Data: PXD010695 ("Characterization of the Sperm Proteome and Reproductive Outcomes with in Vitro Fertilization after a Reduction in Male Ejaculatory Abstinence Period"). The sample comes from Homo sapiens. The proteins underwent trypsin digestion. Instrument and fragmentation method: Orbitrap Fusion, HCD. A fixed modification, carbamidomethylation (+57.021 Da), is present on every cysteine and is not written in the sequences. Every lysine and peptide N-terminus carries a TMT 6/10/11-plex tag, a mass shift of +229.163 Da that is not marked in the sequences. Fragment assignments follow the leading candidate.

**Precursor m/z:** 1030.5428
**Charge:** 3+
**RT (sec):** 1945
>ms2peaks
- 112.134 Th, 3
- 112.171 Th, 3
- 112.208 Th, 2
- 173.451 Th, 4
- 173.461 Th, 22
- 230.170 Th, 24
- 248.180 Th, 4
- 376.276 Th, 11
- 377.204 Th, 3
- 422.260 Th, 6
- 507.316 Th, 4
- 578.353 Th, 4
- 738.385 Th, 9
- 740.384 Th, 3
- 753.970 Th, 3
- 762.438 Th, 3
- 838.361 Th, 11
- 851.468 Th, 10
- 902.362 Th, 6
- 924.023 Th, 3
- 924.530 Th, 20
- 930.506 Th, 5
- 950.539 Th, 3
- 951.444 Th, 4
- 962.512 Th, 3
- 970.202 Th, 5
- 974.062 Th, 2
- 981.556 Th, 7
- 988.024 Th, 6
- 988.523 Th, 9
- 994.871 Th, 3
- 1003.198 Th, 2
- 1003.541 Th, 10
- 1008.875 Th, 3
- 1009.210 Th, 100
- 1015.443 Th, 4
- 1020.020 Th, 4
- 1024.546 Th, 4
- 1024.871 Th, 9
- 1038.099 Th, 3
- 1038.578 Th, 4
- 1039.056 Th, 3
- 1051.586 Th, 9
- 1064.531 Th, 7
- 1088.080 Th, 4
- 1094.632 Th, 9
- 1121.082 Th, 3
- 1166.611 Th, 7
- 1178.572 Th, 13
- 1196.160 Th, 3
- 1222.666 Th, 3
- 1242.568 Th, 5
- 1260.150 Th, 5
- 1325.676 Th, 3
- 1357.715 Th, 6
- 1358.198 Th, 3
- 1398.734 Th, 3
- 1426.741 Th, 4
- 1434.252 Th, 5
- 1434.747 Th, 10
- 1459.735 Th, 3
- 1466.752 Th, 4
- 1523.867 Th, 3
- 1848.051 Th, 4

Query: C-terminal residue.
K = lysine.

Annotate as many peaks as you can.
376.276,y1
507.316,y2
578.353,y3
738.385,y4
851.468,y5
950.539,y6
1051.586,y7
1166.611,y8
1523.867,y9
762.438,y9²⁺
1848.051,y12
924.530,y12²⁺
981.556,y13²⁺
1038.099,y14²⁺
1094.632,y15²⁺
377.204,b1
902.362,b5
1015.443,b6
1242.568,b8
962.512,b12²⁺
1020.020,b13²⁺
838.361,b5-CH4SO
951.444,b6-CH4SO
1064.531,b7-CH4SO
1178.572,b8-CH4SO
1009.210,precursor-CH4SO³⁺
1024.546,precursor-H2O³⁺
1024.871,precursor-NH3³⁺
230.170,intact tag

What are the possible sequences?
M(+15.99)YCSDLLNPNLKDTVICAMK
How sure: 0.99